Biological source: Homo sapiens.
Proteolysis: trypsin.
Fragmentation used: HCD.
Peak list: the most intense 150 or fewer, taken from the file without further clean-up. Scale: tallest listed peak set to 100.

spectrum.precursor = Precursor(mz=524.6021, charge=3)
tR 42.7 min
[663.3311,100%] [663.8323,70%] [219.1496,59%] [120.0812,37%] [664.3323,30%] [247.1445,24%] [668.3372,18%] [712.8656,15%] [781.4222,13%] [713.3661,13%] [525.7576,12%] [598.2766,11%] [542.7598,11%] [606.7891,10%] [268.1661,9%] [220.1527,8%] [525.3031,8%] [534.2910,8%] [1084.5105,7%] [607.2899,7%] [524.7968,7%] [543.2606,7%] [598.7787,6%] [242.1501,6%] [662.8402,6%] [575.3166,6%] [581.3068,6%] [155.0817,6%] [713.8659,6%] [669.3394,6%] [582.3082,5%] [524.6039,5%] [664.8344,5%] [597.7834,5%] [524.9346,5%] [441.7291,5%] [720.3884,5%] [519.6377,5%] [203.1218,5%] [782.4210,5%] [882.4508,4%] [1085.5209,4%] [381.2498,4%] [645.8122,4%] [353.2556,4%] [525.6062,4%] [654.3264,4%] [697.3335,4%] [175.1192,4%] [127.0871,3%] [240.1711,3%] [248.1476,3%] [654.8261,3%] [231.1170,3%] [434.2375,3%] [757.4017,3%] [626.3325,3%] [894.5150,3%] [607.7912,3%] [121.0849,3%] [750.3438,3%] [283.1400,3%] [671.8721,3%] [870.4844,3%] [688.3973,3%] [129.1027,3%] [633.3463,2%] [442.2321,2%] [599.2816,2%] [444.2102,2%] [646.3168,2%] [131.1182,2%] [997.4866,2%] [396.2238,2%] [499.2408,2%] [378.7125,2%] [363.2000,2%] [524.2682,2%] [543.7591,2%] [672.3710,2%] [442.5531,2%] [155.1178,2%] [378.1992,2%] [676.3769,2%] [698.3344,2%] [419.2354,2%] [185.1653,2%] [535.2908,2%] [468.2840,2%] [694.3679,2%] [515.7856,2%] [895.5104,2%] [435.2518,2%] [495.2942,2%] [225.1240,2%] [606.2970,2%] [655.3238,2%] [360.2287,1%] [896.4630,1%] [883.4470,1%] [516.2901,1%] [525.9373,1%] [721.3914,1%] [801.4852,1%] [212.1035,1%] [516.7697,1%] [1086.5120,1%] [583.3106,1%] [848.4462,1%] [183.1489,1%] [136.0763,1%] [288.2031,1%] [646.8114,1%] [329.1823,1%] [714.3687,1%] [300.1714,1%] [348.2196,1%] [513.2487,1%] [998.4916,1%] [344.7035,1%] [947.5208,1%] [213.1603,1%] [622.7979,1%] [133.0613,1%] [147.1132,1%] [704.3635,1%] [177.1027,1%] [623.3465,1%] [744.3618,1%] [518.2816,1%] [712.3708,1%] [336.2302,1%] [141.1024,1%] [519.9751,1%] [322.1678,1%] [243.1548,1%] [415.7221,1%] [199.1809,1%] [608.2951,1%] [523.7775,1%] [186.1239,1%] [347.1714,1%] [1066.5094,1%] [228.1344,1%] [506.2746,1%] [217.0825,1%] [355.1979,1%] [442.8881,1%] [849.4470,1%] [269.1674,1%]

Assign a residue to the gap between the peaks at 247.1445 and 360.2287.
The spacing comes out at 113.0842. That corresponds to leucine or isoleucine (L/I), residue mass 113.0841.

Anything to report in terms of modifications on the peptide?
Yes, it carries deamidation on N6.

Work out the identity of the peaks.
175.12 y(1)+, 288.20 y(2)+, 697.33 y(5)+, 882.45 y(7)+, 441.73 y(7)++, 997.49 y(8)+, 499.24 y(8)++, 1084.51 y(9)+, 542.76 y(9)++, 606.79 y(10)++, 663.33 y(11)++, 442.55 y(11)+++, 712.87 y(12)++, 247.14 b(2)+, 360.23 b(3)+, 575.32 b(5)+, 1066.51 y(9)-H2O+, 597.78 y(10)-H2O++, 598.28 y(10)-NH3++, 654.33 y(11)-H2O++, 219.15 a(2)+, 524.60 prec+++, 185.17 internal VL-CO, 186.12 internal GK, 213.16 internal VL, 242.15 internal LQ, 329.18 internal LQS, 444.21 internal LQSN[Deamidated], 120.08 imm F, 136.08 imm Y, 121.08 imm F 13C, 220.15 a(2)+ 13C, 243.15 internal LQ 13C, 248.15 b(2)+ 13C, 442.23 y(7)++ 13C, 442.89 y(11)+++ 13C, 524.93 prec+++ 13C, 543.26 y(9)++ 13C, 543.76 y(9)++ 13C2, 598.78 y(10)-NH3++ 13C, 599.28 y(10)-NH3++ 13C2, 607.29 y(10)++ 13C, 607.79 y(10)++ 13C2, 608.30 y(10)++ 13C3, 654.83 y(11)-H2O++ 13C, 655.32 y(11)-H2O++ 13C2, 663.83 y(11)++ 13C, 664.33 y(11)++ 13C2, 664.83 y(11)++ 13C3, 698.33 y(5)+ 13C, 713.37 y(12)++ 13C, 713.87 y(12)++ 13C2, 714.37 y(12)++ 13C3, 883.45 y(7)+ 13C, 998.49 y(8)+ 13C, 1085.52 y(9)+ 13C

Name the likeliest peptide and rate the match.
#1 FVLQSN[Deamidated]GKDYMIR [secure]